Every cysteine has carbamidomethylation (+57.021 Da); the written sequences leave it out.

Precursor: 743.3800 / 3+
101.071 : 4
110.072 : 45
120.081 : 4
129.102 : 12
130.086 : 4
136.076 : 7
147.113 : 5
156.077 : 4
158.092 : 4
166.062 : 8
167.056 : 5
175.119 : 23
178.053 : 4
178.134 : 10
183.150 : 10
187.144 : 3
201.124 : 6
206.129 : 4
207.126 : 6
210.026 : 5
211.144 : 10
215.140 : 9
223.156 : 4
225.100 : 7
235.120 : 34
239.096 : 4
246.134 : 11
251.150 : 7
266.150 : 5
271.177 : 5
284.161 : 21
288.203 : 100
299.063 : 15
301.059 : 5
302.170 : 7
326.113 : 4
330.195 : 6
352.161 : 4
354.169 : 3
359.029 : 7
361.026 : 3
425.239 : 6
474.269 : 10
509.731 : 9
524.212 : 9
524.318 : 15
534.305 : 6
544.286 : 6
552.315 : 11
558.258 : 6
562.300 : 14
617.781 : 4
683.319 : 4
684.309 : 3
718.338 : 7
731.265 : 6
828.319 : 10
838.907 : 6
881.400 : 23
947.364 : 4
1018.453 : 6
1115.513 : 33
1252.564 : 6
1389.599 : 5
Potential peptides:
1. LSTLHPIVN[+0.9840]HPHYEDADLR | 50%
2. LSTLHPIVNHPHYEDADLR isolated at M+1 | 40%
From protein: Probable C-mannosyltransferase DPY19L2 (DPY19L2, Q6NUT2) | Location: 649-667 | Organism: Homo sapiens | Neutral mass: 2227.118 Da
Peak assignments for the first candidate: 175.12 y1 +R | 288.20 y2 +L | 474.27 y4 +AD | 718.34 y6 +ED | 881.40 y7 +Y | 1018.45 y8 +H | 509.73 y8^2 | 1115.51 y9 +P | 558.26 y9^2 | 1252.56 y10 +H | 684.31 y11^2 +N[+0.9840] | 838.91 y14^2 +PIV | 201.12 b2 +LS | 302.17 b3 +T | 552.32 b5 +LH | 158.09 y1-17 | 271.18 y2-17 | 617.78 y10-18^2 | 284.16 b3-18 | 534.31 b5-18 | 524.32 a5 | 183.15 int. PI-28 | 187.14 int. TL-28 | 207.13 int. HP-28 | 211.14 int. PI | 215.14 int. TL | 223.16 int. LH-28 | 235.12 int. HP | 251.15 int. LH | 352.16 int. VN[+0.9840]H | 425.24 int. PIVN[+0.9840] | 562.30 int. PIVN[+0.9840]H | 110.07 H immonium | 136.08 Y immonium

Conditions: Taxonomy: Homo sapiens. Sample conditions: material: ejaculated spermatozoa. The protein sample was treated with trypsin for digestion. Fragmentation: HCD.